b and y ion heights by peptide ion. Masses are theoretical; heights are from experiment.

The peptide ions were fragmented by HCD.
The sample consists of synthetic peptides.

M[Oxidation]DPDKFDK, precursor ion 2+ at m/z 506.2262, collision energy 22
- Masse 147.113, Int. 23 <y1>
- Masse 262.140, Int. 5 <y2>
- Masse 263.070, Int. 68 <b2>
- Masse 375.195, Int. 24 <y6²⁺>
- Masse 409.208, Int. 5 <y3>
- Masse 475.149, Int. 13 <b4>
- Masse 537.303, Int. 18 <y4>
- Masse 749.383, Int. 100 <y6>
- Masse 864.410, Int. 10 <y7>
- Masse 865.340, Int. 30 <b7>

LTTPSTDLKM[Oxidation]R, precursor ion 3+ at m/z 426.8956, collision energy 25
- Masse 175.119, Int. 1 <y1>
- Masse 215.139, Int. 14 <b2>
- Masse 282.170, Int. 22 <y4²⁺>
- Masse 339.684, Int. 1 <y5²⁺>
- Masse 390.208, Int. 2 <y6²⁺>
- Masse 433.724, Int. 12 <y7²⁺>
- Masse 450.249, Int. 17 <y3>
- Masse 482.250, Int. 100 <y8²⁺>
- Masse 532.774, Int. 75 <y9²⁺>
- Masse 552.784, Int. 1 <b10²⁺>
- Masse 563.333, Int. 3 <y4>
- Masse 583.298, Int. 22 <y10²⁺>
- Masse 678.360, Int. 3 <y5>
- Masse 779.408, Int. 4 <y6>
- Masse 866.440, Int. 6 <y7>
- Masse 963.493, Int. 7 <y8>

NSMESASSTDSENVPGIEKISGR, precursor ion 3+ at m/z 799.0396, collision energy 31
- Masse 175.119, Int. 6 <y1>
- Masse 232.140, Int. 2 <y2>
- Masse 319.172, Int. 8 <y3>
- Masse 333.123, Int. 9 <b3>
- Masse 432.257, Int. 6 <y4>
- Masse 462.165, Int. 7 <b4>
- Masse 478.780, Int. 44 <y9²⁺>
- Masse 549.197, Int. 3 <b5>
- Masse 560.352, Int. 5 <y5>
- Masse 689.394, Int. 8 <y6>
- Masse 693.373, Int. 4 <y13²⁺>
- Masse 750.886, Int. 5 <y14²⁺>
- Masse 801.410, Int. 11 <y15²⁺>
- Masse 844.926, Int. 15 <y16²⁺>
- Masse 859.500, Int. 6 <y8>
- Masse 888.442, Int. 18 <y17²⁺>
- Masse 923.961, Int. 19 <y18²⁺>
- Masse 956.552, Int. 100 <y9>
- Masse 967.477, Int. 22 <y19²⁺>
- Masse 1031.998, Int. 9 <y20²⁺>
- Masse 1169.664, Int. 4 <y11>

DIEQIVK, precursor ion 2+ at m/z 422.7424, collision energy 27
- Masse 147.113, Int. 21 <y1>
- Masse 229.118, Int. 24 <b2>
- Masse 246.181, Int. 20 <y2>
- Masse 308.687, Int. 1 <y5²⁺>
- Masse 358.161, Int. 3 <b3>
- Masse 359.265, Int. 10 <y3>
- Masse 365.229, Int. 4 <y6²⁺>
- Masse 486.219, Int. 5 <b4>
- Masse 487.324, Int. 13 <y4>
- Masse 616.366, Int. 100 <y5>
- Masse 698.372, Int. 1 <b6>
- Masse 729.451, Int. 1 <y6>

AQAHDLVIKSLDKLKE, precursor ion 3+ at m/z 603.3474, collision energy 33
- Masse 148.060, Int. 28 <y1>
- Masse 200.103, Int. 84 <b2>
- Masse 271.140, Int. 17 <b3>
- Masse 276.155, Int. 68 <y2>
- Masse 318.659, Int. 3 <b6²⁺>
- Masse 368.193, Int. 2 <b7²⁺>
- Masse 373.226, Int. 3 <y6²⁺>
- Masse 389.239, Int. 16 <y3>
- Masse 408.199, Int. 13 <b4>
- Masse 416.742, Int. 13 <y7²⁺>
- Masse 480.790, Int. 29 <y8²⁺>
- Masse 488.782, Int. 2 <b9²⁺>
- Masse 517.334, Int. 29 <y4>
- Masse 523.226, Int. 28 <b5>
- Masse 532.298, Int. 15 <b10²⁺>
- Masse 537.332, Int. 25 <y9²⁺>
- Masse 586.866, Int. 3 <y10²⁺>
- Masse 588.840, Int. 2 <b11²⁺>
- Masse 632.361, Int. 30 <y5>
- Masse 636.310, Int. 55 <b6>
- Masse 643.408, Int. 6 <y11²⁺>
- Masse 646.354, Int. 9 <b12²⁺>
- Masse 700.922, Int. 19 <y12²⁺>
- Masse 710.401, Int. 12 <b13²⁺>
- Masse 735.378, Int. 100 <b7>
- Masse 745.445, Int. 18 <y6>
- Masse 766.943, Int. 20 <b14²⁺>
- Masse 769.451, Int. 36 <y13²⁺>
- Masse 804.970, Int. 67 <y14²⁺>
- Masse 830.991, Int. 4 <b15²⁺>
- Masse 832.477, Int. 79 <y7>
- Masse 848.462, Int. 40 <b8>
- Masse 868.999, Int. 2 <y15²⁺>
- Masse 960.572, Int. 34 <y8>
- Masse 976.557, Int. 1 <b9>
- Masse 1073.656, Int. 14 <y9>
- Masse 1172.725, Int. 4 <y10>
- Masse 1285.809, Int. 4 <y11>
- Masse 1400.836, Int. 5 <y12>

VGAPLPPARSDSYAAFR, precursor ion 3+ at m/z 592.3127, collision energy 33
- Masse 157.097, Int. 16 <b2>
- Masse 175.119, Int. 3 <y1>
- Masse 228.134, Int. 4 <b3>
- Masse 322.187, Int. 1 <y2>
- Masse 325.187, Int. 2 <b4>
- Masse 393.224, Int. 1 <y3>
- Masse 438.271, Int. 1 <b5>
- Masse 464.262, Int. 1 <y4>
- Masse 536.762, Int. 1 <y9²⁺>
- Masse 572.281, Int. 1 <y10²⁺>
- Masse 620.807, Int. 20 <y11²⁺>
- Masse 627.325, Int. 1 <y5>
- Masse 669.333, Int. 100 <y12²⁺>
- Masse 714.357, Int. 6 <y6>
- Masse 725.875, Int. 12 <y13²⁺>
- Masse 774.402, Int. 41 <y14²⁺>
- Masse 809.920, Int. 4 <y15²⁺>
- Masse 838.431, Int. 21 <y16²⁺>
- Masse 916.416, Int. 1 <y8>

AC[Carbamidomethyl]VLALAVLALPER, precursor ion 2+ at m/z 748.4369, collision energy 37
- Masse 175.119, Int. 52 <y1>
- Masse 232.075, Int. 70 <b2>
- Masse 331.143, Int. 27 <b3>
- Masse 401.214, Int. 41 <y3>
- Masse 444.228, Int. 20 <b4>
- Masse 514.298, Int. 33 <y4>
- Masse 515.265, Int. 8 <b5>
- Masse 585.336, Int. 38 <y5>
- Masse 698.420, Int. 53 <y6>
- Masse 797.488, Int. 63 <y7>
- Masse 868.525, Int. 100 <y8>
- Masse 981.609, Int. 80 <y9>
- Masse 1052.646, Int. 86 <y10>
- Masse 1165.730, Int. 44 <y11>
- Masse 1264.799, Int. 22 <y12>

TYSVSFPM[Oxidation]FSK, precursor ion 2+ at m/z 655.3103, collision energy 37
- Masse 147.113, Int. 8 <y1>
- Masse 234.145, Int. 15 <y2>
- Masse 265.118, Int. 60 <b2>
- Masse 313.154, Int. 1 <y5²⁺>
- Masse 352.150, Int. 18 <b3>
- Masse 381.213, Int. 36 <y3>
- Masse 528.249, Int. 7 <y4>
- Masse 538.251, Int. 1 <b5>
- Masse 625.301, Int. 100 <y5>
- Masse 772.370, Int. 15 <y6>
- Masse 859.402, Int. 26 <y7>
- Masse 958.470, Int. 5 <y8>
- Masse 1045.502, Int. 14 <y9>

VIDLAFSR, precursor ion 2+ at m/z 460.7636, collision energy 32
- Masse 175.119, Int. 6 <y1>
- Masse 213.160, Int. 13 <b2>
- Masse 262.151, Int. 3 <y2>
- Masse 297.174, Int. 1 <y5²⁺>
- Masse 328.187, Int. 13 <b3>
- Masse 409.219, Int. 9 <y3>
- Masse 441.271, Int. 1 <b4>
- Masse 480.257, Int. 21 <y4>
- Masse 512.308, Int. 1 <b5>
- Masse 593.341, Int. 32 <y5>
- Masse 708.367, Int. 100 <y6>
- Masse 821.452, Int. 11 <y7>

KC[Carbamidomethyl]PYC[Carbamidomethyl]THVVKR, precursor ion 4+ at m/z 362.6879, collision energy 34
- Masse 175.119, Int. 100 <y1>
- Masse 289.133, Int. 29 <b2>
- Masse 303.214, Int. 12 <y2>
- Masse 319.708, Int. 61 <y5²⁺>
- Masse 370.232, Int. 31 <y6²⁺>
- Masse 386.186, Int. 32 <b3>
- Masse 402.282, Int. 50 <y3>
- Masse 450.248, Int. 62 <y7²⁺>
- Masse 501.351, Int. 68 <y4>
- Masse 638.410, Int. 31 <y5>

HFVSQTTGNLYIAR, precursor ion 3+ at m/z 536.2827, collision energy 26
- Masse 175.119, Int. 8 <y1>
- Masse 246.156, Int. 10 <y2>
- Masse 285.135, Int. 8 <b2>
- Masse 300.150, Int. 3 <b5²⁺>
- Masse 350.674, Int. 4 <b6²⁺>
- Masse 359.240, Int. 44 <y3>
- Masse 384.203, Int. 12 <b3>
- Masse 471.235, Int. 6 <b4>
- Masse 486.730, Int. 3 <b9²⁺>
- Masse 522.303, Int. 100 <y4>
- Masse 543.272, Int. 27 <b10²⁺>
- Masse 599.294, Int. 25 <b5>
- Masse 635.388, Int. 26 <y5>
- Masse 700.341, Int. 19 <b6>
- Masse 749.430, Int. 17 <y6>
- Masse 801.389, Int. 5 <b7>
- Masse 806.452, Int. 63 <y7>
- Masse 858.410, Int. 6 <b8>
- Masse 907.500, Int. 22 <y8>
- Masse 972.453, Int. 23 <b9>
- Masse 1008.547, Int. 8 <y9>
- Masse 1085.537, Int. 7 <b10>
- Masse 1248.601, Int. 4 <b11>

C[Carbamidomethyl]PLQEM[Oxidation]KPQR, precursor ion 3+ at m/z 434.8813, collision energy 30
- Masse 175.119, Int. 14 <y1>
- Masse 200.619, Int. 9 <y3²⁺>
- Masse 258.091, Int. 4 <b2>
- Masse 264.666, Int. 4 <y4²⁺>
- Masse 303.178, Int. 5 <y2>
- Masse 338.184, Int. 12 <y5²⁺>
- Masse 371.175, Int. 16 <b3>
- Masse 400.230, Int. 100 <y3>
- Masse 402.705, Int. 8 <y6²⁺>
- Masse 466.735, Int. 19 <y7²⁺>
- Masse 499.233, Int. 6 <b4>
- Masse 523.277, Int. 46 <y8²⁺>
- Masse 528.325, Int. 14 <y4>
- Masse 571.803, Int. 46 <y9²⁺>
- Masse 628.276, Int. 9 <b5>
- Masse 675.361, Int. 5 <y5>
- Masse 775.311, Int. 1 <b6>
- Masse 804.403, Int. 10 <y6>
- Masse 932.462, Int. 6 <y7>
- Masse 1045.546, Int. 1 <y8>

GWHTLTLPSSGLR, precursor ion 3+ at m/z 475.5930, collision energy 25
- Masse 175.119, Int. 1 <y1>
- Masse 288.203, Int. 1 <y2>
- Masse 308.674, Int. 100 <y6²⁺>
- Masse 345.224, Int. 3 <y3>
- Masse 348.677, Int. 2 <b6²⁺>
- Masse 365.216, Int. 3 <y7²⁺>
- Masse 381.167, Int. 2 <b3>
- Masse 405.219, Int. 4 <b7²⁺>
- Masse 432.257, Int. 11 <y4>
- Masse 453.745, Int. 1 <b8²⁺>
- Masse 482.215, Int. 2 <b4>
- Masse 519.289, Int. 23 <y5>
- Masse 595.299, Int. 5 <b5>
- Masse 616.341, Int. 58 <y6>
- Masse 696.346, Int. 16 <b6>
- Masse 729.425, Int. 1 <y7>
- Masse 809.430, Int. 10 <b7>